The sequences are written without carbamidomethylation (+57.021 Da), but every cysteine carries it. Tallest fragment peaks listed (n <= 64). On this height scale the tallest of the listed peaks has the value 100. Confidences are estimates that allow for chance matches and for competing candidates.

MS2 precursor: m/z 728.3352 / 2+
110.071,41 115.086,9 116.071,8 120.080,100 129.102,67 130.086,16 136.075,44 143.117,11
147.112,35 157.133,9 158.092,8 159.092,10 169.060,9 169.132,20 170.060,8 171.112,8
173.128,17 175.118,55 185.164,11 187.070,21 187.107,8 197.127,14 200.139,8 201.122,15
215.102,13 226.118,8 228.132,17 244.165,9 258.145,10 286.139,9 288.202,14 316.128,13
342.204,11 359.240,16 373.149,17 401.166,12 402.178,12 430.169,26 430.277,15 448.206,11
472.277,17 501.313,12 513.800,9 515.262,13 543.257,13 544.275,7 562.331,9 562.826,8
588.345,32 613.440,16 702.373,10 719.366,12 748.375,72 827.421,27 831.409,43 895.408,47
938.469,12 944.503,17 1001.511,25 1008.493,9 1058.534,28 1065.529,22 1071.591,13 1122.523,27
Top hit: EGFGGLM[Oxidation]CSAAAIR
Chance of being right: 90%
PTMs: oxidation on M7
Elemental formula: C60H98N18O20S2
Precursor error: -6.0 ppm
Share of listed intensity explained: 49%
Backbone bonds with an ion: 10 of 13
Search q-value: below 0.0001
Protein: Laminin subunit beta-3 (LAMB3, Q13751)
Position in protein: 504-517
Species: Homo sapiens
Measured neutral mass: 1454.656 Da
Order taken from the database: E1-G2, F3-G5
Fragment assignments: Imm-F = 120.080 | y7 = 748.375 | y1 = 175.118 | y8 = 895.408 | y8-CH4SO = 831.409 | y6 = 588.345 | y11-CH4SO = 1058.534 | b5-H2O = 430.169 | y10-CH4SO = 1001.511 | b2 = 187.070 | b4-H2O = 373.149 | int GGL = 228.132 | y3 = 359.240 | y4 = 430.277 | y2 = 288.202 | b6-H2O = 543.257 | b3-H2O = 316.128 | y5 = 501.313 | y8++ = 448.206 | int GL-CO = 143.117 | y9 = 1008.493 | b2-H2O = 169.060 | y1-NH3 = 158.092 | int GL = 171.112

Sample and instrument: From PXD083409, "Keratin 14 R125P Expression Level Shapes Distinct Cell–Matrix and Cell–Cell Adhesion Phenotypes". The sample originates from Homo sapiens. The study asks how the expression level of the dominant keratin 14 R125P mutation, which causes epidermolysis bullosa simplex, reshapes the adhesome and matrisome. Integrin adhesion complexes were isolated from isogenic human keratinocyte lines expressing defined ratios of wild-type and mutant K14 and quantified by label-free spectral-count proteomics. Digestion protease: trypsin. The mass spectrometer was Q Exactive HF.